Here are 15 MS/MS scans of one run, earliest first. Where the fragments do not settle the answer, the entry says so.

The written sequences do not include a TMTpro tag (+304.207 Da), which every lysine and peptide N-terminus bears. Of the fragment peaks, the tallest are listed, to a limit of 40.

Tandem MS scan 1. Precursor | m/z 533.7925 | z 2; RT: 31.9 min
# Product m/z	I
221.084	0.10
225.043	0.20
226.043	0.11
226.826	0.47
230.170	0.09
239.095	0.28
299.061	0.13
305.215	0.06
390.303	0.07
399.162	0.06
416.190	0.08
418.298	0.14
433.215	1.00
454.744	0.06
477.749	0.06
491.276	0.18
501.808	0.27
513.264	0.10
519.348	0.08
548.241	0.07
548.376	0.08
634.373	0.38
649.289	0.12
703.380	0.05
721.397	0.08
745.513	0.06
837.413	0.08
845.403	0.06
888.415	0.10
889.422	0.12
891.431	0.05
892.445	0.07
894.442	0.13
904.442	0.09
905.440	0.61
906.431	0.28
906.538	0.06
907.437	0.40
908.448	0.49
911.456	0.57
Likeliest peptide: LTDSNGR
Probability correct: 0.65
Also possible: n/a
Precursor neutral mass: 1065.570 Da
Fragment annotation: 305.22 [cleaved tag], 390.30 [a1+], 416.19 [y4-NH3+], 418.30 [b1+], 433.22 [y4+], 519.35 [b2+], 548.24 [y5+], 634.37 [b3+], 649.29 [y6+]

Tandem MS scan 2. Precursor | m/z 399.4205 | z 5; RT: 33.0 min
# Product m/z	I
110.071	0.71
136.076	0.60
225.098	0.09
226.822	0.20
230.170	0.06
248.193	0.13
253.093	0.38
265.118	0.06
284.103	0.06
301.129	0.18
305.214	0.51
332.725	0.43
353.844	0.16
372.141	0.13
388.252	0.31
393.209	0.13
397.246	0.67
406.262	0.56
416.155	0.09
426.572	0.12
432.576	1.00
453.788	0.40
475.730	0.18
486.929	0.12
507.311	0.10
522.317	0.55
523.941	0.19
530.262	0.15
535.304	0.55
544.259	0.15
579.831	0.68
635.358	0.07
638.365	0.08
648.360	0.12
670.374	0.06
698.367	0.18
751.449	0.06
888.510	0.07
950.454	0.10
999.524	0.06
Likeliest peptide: TEYHDHLEGKR
Probability correct: 0.99
Also possible: n/a
Bonds covered: 8 of 10 | Precursor neutral mass: 1992.066 Da | Order not fixed by the main ion series: G9-R11
Fragment annotation: 110.07 [immonium H], 136.08 [immonium Y], 225.10 [HD-CO internal], 253.09 [HD internal], 301.13 [YH internal], 305.21 [cleaved tag], 332.73 [y3++], 397.25 [y4++], 406.26 [b1+], 416.16 [YHD internal], 432.58 [y8+++], 453.79 [y5++], 475.73 [b5++], 486.93 [y9+++], 507.31 [a2+], 522.32 [y6++], 535.30 [b2+], 544.26 [b6++], 579.83 [y7++], 648.36 [y8++], 670.37 [a3+], 698.37 [b3+], 950.45 [b5+]

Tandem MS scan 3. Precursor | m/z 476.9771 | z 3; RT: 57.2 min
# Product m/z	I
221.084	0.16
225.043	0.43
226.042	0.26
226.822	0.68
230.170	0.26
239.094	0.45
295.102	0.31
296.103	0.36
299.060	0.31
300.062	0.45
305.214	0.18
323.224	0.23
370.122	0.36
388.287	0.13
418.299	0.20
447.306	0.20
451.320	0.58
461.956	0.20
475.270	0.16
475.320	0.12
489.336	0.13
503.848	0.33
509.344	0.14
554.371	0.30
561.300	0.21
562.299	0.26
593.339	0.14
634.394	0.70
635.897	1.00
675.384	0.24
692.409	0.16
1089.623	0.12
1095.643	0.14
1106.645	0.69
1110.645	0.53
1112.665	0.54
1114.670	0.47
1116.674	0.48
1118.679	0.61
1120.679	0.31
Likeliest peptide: KVGLTFR
Probability correct: 0.90
Also possible: n/a
Bonds covered: 5 of 6 | Precursor neutral mass: 1427.909 Da | Order not fixed by the main ion series: F6-R7
Fragment annotation: 305.21 [cleaved tag], 447.31 [b3++], 503.85 [b4++], 554.37 [b5++], 593.34 [y5+], 675.38 [y6-NH3+], 692.41 [y6+]

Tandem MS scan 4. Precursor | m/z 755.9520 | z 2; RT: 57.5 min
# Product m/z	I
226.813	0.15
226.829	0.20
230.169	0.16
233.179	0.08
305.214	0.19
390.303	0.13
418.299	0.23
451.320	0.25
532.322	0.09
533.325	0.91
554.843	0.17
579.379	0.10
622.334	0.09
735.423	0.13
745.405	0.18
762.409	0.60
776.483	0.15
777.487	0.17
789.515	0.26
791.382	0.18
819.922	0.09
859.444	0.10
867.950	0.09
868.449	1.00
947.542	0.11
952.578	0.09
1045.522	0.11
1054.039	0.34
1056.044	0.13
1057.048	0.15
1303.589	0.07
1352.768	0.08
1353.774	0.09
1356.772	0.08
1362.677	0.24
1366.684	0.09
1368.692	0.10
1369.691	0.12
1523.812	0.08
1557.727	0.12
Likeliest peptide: TSELPEVK
Probability correct: 0.90
Also possible: n/a
Bonds covered: 3 of 7 | Precursor neutral mass: 1509.889 Da | Order not fixed by the main ion series: T1-E3, P5-V7
Fragment annotation: 305.21 [cleaved tag], 451.32 [y1+], 622.33 [b3+], 735.42 [b4+], 776.48 [y4+]

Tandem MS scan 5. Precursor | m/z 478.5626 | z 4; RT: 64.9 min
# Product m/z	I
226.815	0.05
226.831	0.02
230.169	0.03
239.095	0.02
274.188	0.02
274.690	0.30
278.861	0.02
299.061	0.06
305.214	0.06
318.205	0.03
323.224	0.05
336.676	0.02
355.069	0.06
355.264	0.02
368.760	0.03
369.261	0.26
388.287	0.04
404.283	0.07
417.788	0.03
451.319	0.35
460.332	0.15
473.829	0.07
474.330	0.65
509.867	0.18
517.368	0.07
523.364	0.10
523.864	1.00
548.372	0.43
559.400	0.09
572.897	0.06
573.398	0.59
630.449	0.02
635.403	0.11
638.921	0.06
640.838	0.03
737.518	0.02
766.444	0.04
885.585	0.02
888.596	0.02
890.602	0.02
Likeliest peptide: KPLVVMSPK
Probability correct: 0.99
Also possible: n/a
Bonds covered: 8 of 8 | Precursor neutral mass: 1910.221 Da | Order not fixed by the main ion series: none
Fragment annotation: 274.69 [y2++], 305.21 [cleaved tag], 318.21 [y3++], 369.26 [b1++], 417.79 [b2++], 451.32 [y1+], 474.33 [b3++], 523.86 [b4++], 548.37 [y2+], 573.40 [b5++], 635.40 [y3+], 638.92 [b6++], 737.52 [b1+], 766.44 [y4+]

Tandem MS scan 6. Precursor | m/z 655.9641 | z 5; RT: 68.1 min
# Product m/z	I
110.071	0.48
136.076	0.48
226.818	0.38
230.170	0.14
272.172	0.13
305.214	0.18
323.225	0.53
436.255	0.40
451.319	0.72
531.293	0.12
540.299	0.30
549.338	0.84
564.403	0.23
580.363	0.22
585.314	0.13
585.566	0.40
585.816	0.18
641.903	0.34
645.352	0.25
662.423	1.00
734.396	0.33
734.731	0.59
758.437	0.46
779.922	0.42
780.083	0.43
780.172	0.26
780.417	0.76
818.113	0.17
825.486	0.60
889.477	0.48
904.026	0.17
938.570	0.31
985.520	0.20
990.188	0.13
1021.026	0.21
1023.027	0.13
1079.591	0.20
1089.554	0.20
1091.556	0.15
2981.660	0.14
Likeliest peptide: not identified
Precursor neutral mass: 3274.784 Da

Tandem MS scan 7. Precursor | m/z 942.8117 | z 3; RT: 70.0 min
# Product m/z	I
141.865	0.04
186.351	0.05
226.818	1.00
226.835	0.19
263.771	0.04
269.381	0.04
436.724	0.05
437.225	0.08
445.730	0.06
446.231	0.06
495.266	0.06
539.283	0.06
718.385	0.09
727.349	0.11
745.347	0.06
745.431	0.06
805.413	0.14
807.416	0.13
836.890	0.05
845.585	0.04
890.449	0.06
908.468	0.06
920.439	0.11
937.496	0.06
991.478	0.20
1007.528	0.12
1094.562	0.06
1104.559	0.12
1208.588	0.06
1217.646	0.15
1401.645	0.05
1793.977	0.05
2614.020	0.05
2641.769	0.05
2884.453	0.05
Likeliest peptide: no peptide assigned
Precursor neutral mass: 2825.413 Da

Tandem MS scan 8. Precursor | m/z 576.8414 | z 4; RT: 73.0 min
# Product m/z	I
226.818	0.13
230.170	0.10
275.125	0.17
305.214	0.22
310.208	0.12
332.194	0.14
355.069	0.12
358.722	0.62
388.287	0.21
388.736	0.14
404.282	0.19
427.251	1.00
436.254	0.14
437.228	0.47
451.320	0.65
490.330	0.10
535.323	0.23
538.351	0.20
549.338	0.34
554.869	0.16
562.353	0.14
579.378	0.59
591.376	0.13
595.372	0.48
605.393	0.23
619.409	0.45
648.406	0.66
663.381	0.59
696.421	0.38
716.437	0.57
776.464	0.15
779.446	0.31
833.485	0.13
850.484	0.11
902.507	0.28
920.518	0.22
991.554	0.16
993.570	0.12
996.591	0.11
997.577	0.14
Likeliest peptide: MLVMANMTGKPAK
Probability correct: 0.99
Also possible: n/a
Bonds covered: 9 of 12 | Precursor neutral mass: 2303.336 Da | Order not fixed by the main ion series: N6-M7, G9-K10, P11-A12
Fragment annotation: 305.21 [cleaved tag], 310.21 [y3++], 436.25 [b1+], 451.32 [y1+], 549.34 [b2+], 554.87 [y5++], 591.38 [TGK internal], 605.39 [y6++], 619.41 [y3+], 648.41 [b3+], 779.45 [b4+], 850.48 [b5+]
Apparently also in the isolation window: VMQLGSLTGSK (3+), giving 535.32 [b2+], 538.35 [y2+], 595.37 [y3+], 663.38 [b3+], 696.42 [y4+], 776.46 [b4+], 833.49 [b5+], 920.52 [b6+]

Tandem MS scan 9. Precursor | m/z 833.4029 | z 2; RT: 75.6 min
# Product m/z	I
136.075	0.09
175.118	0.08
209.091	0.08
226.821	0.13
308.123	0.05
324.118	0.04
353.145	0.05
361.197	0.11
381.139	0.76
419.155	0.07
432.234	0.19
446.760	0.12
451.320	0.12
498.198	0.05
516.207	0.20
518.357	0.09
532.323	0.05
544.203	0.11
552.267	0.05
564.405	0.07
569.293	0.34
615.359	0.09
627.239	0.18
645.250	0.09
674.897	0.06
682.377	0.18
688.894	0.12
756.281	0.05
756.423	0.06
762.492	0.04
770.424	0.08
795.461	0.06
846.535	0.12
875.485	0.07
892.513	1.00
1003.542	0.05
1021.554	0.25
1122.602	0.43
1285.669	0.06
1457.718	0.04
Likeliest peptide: none found
Precursor neutral mass: 1664.791 Da

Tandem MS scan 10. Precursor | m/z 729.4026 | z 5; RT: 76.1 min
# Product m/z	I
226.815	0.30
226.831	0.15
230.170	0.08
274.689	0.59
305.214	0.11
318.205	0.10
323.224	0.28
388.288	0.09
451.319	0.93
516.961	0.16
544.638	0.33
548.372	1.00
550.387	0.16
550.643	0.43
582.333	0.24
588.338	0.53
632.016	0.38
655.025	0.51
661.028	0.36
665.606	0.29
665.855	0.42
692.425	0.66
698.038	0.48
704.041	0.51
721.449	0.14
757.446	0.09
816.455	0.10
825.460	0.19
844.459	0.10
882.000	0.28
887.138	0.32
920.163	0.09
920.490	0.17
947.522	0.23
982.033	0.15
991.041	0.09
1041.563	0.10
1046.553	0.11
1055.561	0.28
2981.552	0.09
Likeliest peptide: no reliable match
Precursor neutral mass: 3641.977 Da

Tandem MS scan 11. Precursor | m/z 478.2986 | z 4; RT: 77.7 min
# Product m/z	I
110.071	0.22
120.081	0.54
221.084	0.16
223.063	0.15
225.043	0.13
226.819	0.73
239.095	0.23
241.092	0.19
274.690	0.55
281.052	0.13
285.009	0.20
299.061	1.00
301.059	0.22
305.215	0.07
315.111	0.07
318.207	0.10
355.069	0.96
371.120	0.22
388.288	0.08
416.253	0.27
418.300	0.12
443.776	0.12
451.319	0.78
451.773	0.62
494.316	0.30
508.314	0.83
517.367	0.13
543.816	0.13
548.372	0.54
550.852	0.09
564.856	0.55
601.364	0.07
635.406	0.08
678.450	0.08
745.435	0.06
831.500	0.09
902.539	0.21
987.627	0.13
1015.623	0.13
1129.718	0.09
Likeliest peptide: RGLAEAILFSPK
Probability correct: 0.99
Also possible: n/a
Bonds covered: 7 of 11 | Precursor neutral mass: 1909.165 Da | Order not fixed by the main ion series: R1-E5
Fragment annotation: 120.08 [immonium F], 274.69 [y2++], 305.22 [cleaved tag], 318.21 [y3++], 416.25 [b5++], 451.32 [y1+], 451.77 [b6++], 508.31 [b7++], 548.37 [y2+], 564.86 [b8++], 635.41 [y3+], 831.50 [b5+], 902.54 [b6+], 987.63 [a7+], 1015.62 [b7+]

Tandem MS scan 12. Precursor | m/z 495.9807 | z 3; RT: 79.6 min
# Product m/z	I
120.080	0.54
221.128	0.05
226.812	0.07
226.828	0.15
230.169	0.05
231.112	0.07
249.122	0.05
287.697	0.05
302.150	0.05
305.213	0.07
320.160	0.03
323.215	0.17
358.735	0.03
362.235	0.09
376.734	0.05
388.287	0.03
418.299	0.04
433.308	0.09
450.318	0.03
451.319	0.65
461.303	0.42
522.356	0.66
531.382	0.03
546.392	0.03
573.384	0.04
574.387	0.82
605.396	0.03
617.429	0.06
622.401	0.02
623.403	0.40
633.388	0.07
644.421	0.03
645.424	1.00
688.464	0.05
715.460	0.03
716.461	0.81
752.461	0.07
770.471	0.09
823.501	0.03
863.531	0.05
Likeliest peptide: GVLAAFTAK
Probability correct: 0.99
Also possible: n/a
Bonds covered: 8 of 8 | Precursor neutral mass: 1484.920 Da | Order not fixed by the main ion series: none
Fragment annotation: 120.08 [immonium F], 221.13 [FT-CO internal], 231.11 [FT-H2O internal], 249.12 [FT internal], 302.15 [AFT-H2O internal], 305.21 [cleaved tag], 320.16 [AFT internal], 362.24 [b1+], 376.73 [y4-H2O++], 433.31 [a2+], 451.32 [y1+], 461.30 [b2+], 522.36 [y2+], 546.39 [a3+], 574.39 [b3+], 605.40 [y3-H2O+], 617.43 [a4+], 623.40 [y3+], 645.42 [b4+], 688.46 [a5+], 716.46 [b5+], 752.46 [y4-H2O+], 770.47 [y4+], 823.50 [y5-H2O+], 863.53 [b6+]

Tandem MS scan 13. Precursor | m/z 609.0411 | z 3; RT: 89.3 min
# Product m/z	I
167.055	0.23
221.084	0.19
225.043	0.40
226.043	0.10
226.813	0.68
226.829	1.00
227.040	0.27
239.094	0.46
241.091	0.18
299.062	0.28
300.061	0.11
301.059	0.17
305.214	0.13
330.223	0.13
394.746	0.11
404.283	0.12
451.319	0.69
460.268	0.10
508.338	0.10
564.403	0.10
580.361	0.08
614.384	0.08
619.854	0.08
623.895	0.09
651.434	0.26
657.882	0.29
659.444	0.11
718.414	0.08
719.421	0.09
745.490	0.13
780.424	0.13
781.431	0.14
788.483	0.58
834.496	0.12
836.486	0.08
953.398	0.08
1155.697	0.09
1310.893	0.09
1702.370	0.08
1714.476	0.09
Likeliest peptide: QLLEMAAISLK
Probability correct: 0.85
Also possible: n/a
Bonds covered: 5 of 10 | Precursor neutral mass: 1824.101 Da | Order not fixed by the main ion series: Q1-L3, M5-I8
Fragment annotation: 305.21 [cleaved tag], 451.32 [y1+], 564.40 [y2+], 651.43 [y3+], 659.44 [b3+], 788.48 [b4+]

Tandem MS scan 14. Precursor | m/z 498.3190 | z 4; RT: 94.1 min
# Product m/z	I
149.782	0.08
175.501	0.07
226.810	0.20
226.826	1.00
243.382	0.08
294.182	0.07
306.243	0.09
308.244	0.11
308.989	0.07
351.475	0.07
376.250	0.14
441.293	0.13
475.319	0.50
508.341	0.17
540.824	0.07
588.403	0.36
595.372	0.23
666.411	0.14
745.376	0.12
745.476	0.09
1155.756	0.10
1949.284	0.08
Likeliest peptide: AVIPTIIAQIASGK
Probability correct: 0.90
Also possible: n/a
Bonds covered: 6 of 13 | Precursor neutral mass: 1989.247 Da | Order not fixed by the main ion series: P4-I10, G13-K14
Fragment annotation: 376.25 [b1+], 475.32 [b2+], 508.34 [y2+], 588.40 [b3+], 595.37 [y3+], 666.41 [y4+]

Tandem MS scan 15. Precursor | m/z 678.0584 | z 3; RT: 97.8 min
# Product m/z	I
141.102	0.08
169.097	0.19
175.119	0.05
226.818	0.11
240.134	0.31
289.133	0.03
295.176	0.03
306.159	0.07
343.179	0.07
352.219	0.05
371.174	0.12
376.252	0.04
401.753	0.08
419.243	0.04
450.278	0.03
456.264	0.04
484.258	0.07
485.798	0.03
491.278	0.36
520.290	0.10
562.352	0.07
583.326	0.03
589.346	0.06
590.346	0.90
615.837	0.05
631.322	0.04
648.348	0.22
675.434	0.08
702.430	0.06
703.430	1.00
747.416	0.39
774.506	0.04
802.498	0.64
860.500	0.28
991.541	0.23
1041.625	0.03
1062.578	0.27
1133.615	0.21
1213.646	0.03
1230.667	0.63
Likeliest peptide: ADVIVPAAMLVQTIMR
Probability correct: 0.99
Also possible: n/a
Bonds covered: 15 of 15 | Precursor neutral mass: 2031.153 Da | Order not fixed by the main ion series: none
Fragment annotation: 141.10 [PA-CO internal], 169.10 [PA internal], 175.12 [y1+], 240.13 [PAA internal], 289.13 [y2-NH3+], 306.16 [y2+], 371.17 [PAAM internal], 376.25 [b1+], 419.24 [y3+], 484.26 [PAAML internal], 491.28 [b2+], 520.29 [y4+], 562.35 [a3+], 583.33 [PAAMLV internal], 590.35 [b3+], 615.84 [y11++], 631.32 [y5-NH3+], 648.35 [y5+], 675.43 [a4+], 703.43 [b4+], 747.42 [y6+], 774.51 [a5+], 802.50 [b5+], 860.50 [y7+], 991.54 [y8+], 1041.63 [b8+], 1062.58 [y9+], 1133.62 [y10+], 1213.65 [y11-NH3+], 1230.67 [y11+]

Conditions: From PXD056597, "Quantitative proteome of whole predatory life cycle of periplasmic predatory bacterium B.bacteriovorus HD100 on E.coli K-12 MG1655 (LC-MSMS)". The biological material was derived from Bdellovibrio bacteriovorus HD100. Conditions of this sample: strain: HD100 and K-12 MG1655; material: cell pellet; genotype: wild type; medium: Ca/HEPES buffer. The sample was digested using trypsin. Instrument: Orbitrap Fusion Lumos.